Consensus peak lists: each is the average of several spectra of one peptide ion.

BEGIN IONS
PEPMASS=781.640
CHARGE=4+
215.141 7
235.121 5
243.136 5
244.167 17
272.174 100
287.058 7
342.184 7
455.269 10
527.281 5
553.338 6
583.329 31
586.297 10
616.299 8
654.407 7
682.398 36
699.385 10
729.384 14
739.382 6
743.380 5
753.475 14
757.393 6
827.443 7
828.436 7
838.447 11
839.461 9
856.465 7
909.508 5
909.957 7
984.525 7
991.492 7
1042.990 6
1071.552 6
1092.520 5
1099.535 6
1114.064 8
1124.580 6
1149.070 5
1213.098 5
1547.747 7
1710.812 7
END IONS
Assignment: EYITHLVQSAYYDTERDIVQLQADPR (very strong, 99%)
Modified residues: none
Calculated mass: 3122.5309 Da
Cleavages seen: 13 of 25
Protein: RepFIB replication protein A (repB, Q57154)
Location: 151-176
Order not fixed by the main ion series: E1-L6, D13-D17, Q22-D24, P25-R26
Identified fragments: y2 = 272.174, b7-H2O = 838.447, y6 = 699.385, y5 = 586.297, b7-H2O isotope = 839.461, y14++ = 828.436, y15++ = 909.957, y16++ = 991.492, b7 = 856.465, y7 = 827.443, b8 = 984.525, int. IT = 215.141, b18++ = 1099.535, b6 = 757.393, b17++ = 1042.990, b10-H2O = 1124.580, b6-H2O = 739.382, b9 = 1071.552, b19++ = 1149.070, b20++ = 1213.098, b9-H2O++ = 527.281

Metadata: Species: Escherichia coli. Peptide fragmentation: HCD.